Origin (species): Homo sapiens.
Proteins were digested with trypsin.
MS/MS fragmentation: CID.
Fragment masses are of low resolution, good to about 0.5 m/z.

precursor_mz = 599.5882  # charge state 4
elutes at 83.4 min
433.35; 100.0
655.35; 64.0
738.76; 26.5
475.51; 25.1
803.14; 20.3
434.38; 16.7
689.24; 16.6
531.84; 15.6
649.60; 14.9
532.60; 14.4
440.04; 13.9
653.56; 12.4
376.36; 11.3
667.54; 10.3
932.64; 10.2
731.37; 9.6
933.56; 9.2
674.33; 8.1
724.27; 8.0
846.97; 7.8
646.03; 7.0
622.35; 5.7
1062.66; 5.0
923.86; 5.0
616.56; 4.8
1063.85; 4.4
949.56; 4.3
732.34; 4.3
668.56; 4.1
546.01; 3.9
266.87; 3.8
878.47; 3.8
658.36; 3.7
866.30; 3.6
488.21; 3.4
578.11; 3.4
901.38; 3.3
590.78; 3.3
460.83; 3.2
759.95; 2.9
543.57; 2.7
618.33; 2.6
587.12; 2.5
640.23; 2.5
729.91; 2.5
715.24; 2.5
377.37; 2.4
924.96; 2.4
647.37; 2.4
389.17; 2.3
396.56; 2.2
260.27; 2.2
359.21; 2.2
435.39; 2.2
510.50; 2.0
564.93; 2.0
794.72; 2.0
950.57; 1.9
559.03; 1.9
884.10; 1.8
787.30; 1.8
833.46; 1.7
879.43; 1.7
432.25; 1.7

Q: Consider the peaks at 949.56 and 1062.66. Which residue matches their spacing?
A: The distance between the peaks is 113.10, which fits the residue mass of leucine or isoleucine (L/I), 113.08.

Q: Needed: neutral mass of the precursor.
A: That works out to 2394.324 Da: (m/z − 1.00728) × 4.

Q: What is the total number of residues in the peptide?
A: Number of residues: 19.

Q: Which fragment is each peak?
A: 433.35 [y2] | 738.76 [b12++] | 475.51 [b7++] | 803.14 [b13++] | 434.38 [y2 13C] | 689.24 [b11++] | 531.84 [b8++] | 440.04 [b6++] | 653.56 [b10++] | 376.36 [y1] | 667.54 [y11++] | 932.64 [b16++] | 731.37 [b5] | 1062.66 [b8] | 949.56 [b7] | 732.34 [b5 13C] | 546.01 [y9++] | 460.83 [y7++] | 618.33 [b4] | 647.37 [y4] | 950.57 [b7 13C]

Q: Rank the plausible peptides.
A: [+229.1629]-FALGIFAINEAVESGDVGK[+229.1629] (0.99)

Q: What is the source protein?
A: Ras GTPase-activating-like protein IQGAP1 (IQGAP1, P46940), residues 623 to 641.